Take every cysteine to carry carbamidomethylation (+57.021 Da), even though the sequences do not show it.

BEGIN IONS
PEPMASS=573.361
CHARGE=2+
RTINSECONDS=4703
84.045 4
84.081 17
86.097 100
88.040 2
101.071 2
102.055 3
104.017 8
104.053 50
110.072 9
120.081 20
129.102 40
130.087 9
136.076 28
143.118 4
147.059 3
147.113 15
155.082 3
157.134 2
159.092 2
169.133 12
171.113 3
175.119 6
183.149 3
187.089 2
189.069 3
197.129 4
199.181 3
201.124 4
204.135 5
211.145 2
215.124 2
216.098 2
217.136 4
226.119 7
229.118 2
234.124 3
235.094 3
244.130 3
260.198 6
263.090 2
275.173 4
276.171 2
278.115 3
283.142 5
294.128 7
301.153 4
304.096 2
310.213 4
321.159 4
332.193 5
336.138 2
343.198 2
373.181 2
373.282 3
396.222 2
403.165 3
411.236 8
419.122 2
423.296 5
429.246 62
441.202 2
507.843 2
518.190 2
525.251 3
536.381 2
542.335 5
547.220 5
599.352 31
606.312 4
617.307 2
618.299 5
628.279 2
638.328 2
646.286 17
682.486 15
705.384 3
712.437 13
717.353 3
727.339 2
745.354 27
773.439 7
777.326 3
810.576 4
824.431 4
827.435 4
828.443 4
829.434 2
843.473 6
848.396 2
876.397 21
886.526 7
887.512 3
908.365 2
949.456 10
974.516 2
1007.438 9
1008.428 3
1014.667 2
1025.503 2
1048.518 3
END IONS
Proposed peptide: MGFKPLVLLK
Chance of being right: 80%
Other contenders: none
Fragment assignments: Imm-K-NH3 at 84.081; Imm-L/I at 86.097; Imm-M at 104.053; Imm-F at 120.081; y1-H2O at 129.102; y1-NH3 at 130.087; y1 at 147.113; b2 at 189.069; y2 at 260.198; int. PLV at 310.213; b3 at 336.138; y3 at 373.282; int. PLVL at 423.296; y9^2+ at 507.843; int. PLVLL at 536.381; y6 at 682.486; b7 at 773.439; y7 at 810.576; b8 at 886.526; y9 at 1014.667

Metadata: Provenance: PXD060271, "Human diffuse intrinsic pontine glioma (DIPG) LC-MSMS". The sample derives from Homo sapiens. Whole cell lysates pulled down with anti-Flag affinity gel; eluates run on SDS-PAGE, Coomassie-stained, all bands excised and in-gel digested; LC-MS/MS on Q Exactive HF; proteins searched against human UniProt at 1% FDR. Sample details: material: cells; extract: anti-Flag immunoprecipitation. Proteins were cut into peptides with trypsin. Instrument: Q Exactive HF; fragmentation: HCD.